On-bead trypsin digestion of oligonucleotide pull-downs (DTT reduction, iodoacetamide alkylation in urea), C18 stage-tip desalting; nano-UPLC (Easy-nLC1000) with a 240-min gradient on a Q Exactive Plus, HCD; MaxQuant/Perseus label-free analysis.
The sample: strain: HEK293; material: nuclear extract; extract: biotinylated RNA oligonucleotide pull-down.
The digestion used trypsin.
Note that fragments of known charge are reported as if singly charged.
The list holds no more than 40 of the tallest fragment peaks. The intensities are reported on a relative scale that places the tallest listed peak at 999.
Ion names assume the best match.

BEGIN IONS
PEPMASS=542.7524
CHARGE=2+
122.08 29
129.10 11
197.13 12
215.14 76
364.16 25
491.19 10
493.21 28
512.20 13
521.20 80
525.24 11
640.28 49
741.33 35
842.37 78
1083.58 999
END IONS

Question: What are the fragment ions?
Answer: y3 (364.16), y4 (493.21), y5 (640.28), y6 (741.33), y7 (842.37), y1-H2O (129.10), a2 (215.14)

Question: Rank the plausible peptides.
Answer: EITTFEGC(cam)K
Assignment confidence: 99%

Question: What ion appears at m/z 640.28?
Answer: The ion at m/z 640.28 is y5, corresponding to the last 5 residues (FEGCK), charge 1+.

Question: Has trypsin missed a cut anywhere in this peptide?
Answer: No site was missed.